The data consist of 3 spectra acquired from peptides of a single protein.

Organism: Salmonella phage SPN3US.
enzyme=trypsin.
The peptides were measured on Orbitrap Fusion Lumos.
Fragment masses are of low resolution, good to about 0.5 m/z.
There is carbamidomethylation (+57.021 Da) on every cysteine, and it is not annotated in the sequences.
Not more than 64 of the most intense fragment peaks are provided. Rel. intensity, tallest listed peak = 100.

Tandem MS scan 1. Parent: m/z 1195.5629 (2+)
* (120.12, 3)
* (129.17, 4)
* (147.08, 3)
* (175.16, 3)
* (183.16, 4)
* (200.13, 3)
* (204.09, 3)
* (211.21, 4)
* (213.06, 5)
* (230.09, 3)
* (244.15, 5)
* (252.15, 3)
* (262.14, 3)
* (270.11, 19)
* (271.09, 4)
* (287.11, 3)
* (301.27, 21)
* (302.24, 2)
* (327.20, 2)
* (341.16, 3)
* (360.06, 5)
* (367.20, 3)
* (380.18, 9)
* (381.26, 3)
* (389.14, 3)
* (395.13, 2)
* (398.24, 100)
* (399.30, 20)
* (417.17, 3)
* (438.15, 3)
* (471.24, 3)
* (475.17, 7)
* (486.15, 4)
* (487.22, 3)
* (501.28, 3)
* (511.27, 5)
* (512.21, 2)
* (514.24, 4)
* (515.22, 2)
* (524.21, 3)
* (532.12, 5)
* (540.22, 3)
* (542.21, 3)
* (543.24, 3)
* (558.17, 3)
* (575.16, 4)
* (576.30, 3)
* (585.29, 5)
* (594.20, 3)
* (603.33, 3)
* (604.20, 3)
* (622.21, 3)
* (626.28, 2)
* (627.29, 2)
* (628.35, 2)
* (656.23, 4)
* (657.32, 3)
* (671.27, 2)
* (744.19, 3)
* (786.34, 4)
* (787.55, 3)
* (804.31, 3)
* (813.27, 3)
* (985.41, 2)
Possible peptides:
1. GPDFDAPILM[Oxidation]NAFAQCDIPPGK [0.99]
Fragment annotation: F immonium (120.12) | y1-H2O (129.17) | y1 (147.08) | y2 (204.09) | b3-H2O (252.15) | b3 (270.11) | y3 (301.27) | y4-H2O (380.18) | a4 (389.14) | y4 (398.24) | y4 M+1 (399.30) | b4 (417.17) | y5 (511.27) | b5-H2O (514.24) | b5 (532.12) | a6 (575.16) | b6-H2O (585.29) | b6 (603.33) | y6 (626.28) | y7 (786.34) | b8 (813.27) | y9 (985.41)

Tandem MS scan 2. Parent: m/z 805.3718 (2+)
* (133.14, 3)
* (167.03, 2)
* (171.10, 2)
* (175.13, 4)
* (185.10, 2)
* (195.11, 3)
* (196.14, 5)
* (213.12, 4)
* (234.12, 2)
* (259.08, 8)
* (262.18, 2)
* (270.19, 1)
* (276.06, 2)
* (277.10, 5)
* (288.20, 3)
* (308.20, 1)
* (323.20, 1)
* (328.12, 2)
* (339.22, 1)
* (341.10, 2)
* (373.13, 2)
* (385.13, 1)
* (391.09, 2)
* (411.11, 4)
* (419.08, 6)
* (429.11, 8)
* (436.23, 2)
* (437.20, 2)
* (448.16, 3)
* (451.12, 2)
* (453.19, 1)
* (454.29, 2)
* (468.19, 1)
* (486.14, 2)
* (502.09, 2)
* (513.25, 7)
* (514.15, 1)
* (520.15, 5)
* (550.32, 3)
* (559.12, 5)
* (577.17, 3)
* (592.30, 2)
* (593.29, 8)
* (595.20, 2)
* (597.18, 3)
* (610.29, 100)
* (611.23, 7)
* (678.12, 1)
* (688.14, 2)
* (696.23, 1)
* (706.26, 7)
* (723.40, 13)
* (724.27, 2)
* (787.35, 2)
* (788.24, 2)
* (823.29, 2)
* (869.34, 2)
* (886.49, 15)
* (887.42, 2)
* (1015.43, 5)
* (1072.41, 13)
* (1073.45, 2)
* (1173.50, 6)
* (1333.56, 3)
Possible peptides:
1. EM[Oxidation]CTGEYIPPQLR [0.99]
Fragment annotation: y1 (175.13) | b2-H2O (259.08) | b2 (277.10) | y2 (288.20) | b3-H2O (419.08) | b3 (437.20) | y4 (513.25) | y4 M+1 (514.15) | b4-H2O (520.15) | b5-H2O (577.17) | y5-NH3 (593.29) | y5 (610.29) | y5 M+1 (611.23) | y6 (723.40) | y7 (886.49) | y8 (1015.43) | y9 (1072.41) | y9 M+1 (1073.45) | y10 (1173.50) | y11 (1333.56)

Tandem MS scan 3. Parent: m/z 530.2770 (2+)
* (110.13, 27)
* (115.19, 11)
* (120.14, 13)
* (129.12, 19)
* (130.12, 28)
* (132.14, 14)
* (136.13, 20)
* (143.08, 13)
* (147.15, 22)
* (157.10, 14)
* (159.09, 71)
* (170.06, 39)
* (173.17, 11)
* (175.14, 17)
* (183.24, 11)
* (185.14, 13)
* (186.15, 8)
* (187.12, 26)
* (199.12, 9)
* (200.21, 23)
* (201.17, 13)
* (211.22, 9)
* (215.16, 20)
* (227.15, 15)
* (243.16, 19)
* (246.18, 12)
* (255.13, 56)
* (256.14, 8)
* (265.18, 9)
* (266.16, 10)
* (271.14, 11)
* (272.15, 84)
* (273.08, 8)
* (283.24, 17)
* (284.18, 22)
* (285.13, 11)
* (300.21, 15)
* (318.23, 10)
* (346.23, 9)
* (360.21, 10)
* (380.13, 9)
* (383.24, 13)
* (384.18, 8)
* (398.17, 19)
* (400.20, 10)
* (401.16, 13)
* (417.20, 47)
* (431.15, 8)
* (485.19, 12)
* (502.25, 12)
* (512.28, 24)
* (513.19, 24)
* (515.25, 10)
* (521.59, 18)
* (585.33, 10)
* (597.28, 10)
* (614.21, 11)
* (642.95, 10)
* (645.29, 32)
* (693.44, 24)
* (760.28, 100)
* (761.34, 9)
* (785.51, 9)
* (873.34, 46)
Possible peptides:
1. WLDDLGNVK [0.99]
Fragment annotation: y1-H2O (129.12) | y1 (147.15) | y2 (246.18) | a2 (272.15) | b2 (300.21) | y3 (360.21) | y4-NH3 (400.20) | y4 (417.20) | y6 (645.29) | y7 (760.28) | y7 M+1 (761.34) | y8 (873.34)

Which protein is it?
Putative endodeoxyribonuclease (SPN3US_0206, G5DEU9).

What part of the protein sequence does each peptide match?
WLDDLGNVK (110-118), GPDFDAPILMNAFAQCDIPPGK (125-146), EMCTGEYIPPQLR (225-237).

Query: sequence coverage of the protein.
Of the 239 residues in the protein, the peptides cover 44, or 18%.